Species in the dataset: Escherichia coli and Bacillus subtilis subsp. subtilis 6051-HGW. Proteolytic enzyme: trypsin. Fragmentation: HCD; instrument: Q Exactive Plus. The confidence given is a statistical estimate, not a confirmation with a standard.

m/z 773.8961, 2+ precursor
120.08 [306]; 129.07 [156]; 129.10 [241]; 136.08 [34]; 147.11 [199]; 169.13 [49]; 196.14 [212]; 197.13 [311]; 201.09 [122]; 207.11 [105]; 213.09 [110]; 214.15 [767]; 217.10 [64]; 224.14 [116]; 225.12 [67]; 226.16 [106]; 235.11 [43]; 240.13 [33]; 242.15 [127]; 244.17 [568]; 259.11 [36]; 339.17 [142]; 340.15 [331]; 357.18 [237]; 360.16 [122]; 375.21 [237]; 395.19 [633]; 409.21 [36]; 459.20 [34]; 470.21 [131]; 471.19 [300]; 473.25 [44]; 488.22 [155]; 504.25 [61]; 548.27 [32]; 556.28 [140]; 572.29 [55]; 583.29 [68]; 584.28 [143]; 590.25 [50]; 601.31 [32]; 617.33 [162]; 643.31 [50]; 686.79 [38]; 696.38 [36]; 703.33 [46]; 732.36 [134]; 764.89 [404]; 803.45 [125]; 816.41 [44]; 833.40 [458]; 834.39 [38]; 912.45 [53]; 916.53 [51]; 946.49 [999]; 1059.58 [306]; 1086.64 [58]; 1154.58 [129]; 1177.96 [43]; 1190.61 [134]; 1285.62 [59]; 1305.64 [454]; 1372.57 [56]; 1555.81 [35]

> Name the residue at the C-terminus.
Lysine (K)

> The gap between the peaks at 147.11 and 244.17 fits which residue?
Here the gap is 97.06, a match for proline (P) with its residue mass of 97.05.

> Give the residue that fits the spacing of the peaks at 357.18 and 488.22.
A residue mass of 131.04, that of methionine (M), matches the observed gap of 131.04.

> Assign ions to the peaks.
147.11 -> y1 +K | 244.17 -> y2 +P | 375.21 -> y3 +M | 504.25 -> y4 +E | 617.33 -> y5 +I | 732.36 -> y6 +D | 833.40 -> y7 +T | 946.49 -> y8 +I | 1059.58 -> y9 +I | 1190.61 -> y10 +M | 1305.64 -> y11 +D | 242.15 -> b2 +QI | 357.18 -> b3 +D | 488.22 -> b4 +M | 601.31 -> b5 +I | 129.10 -> y1-H2O | 226.16 -> y2-H2O | 224.14 -> b2-H2O | 225.12 -> b2-NH3 | 339.17 -> b3-H2O | 340.15 -> b3-NH3 | 470.21 -> b4-H2O | 471.19 -> b4-NH3 | 583.29 -> b5-H2O | 584.28 -> b5-NH3 | 696.38 -> b6-H2O | 912.45 -> b8-H2O | 1154.58 -> b10-H2O | 1285.62 -> b11-H2O | 214.15 -> a2 | 764.89 -> parent-H2O^2+ | 360.16 -> IDM internal

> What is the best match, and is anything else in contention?
QIDMIITDIEMPK
Posterior probability: 99%

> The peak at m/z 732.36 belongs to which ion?
The m/z 732.36 peak is y6, meaning the last 6 residues (DIEMPK), charge 1+.

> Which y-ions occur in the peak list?
y1, y2, y3, y4, y5, y6, y7, y8, y9, y10 and y11.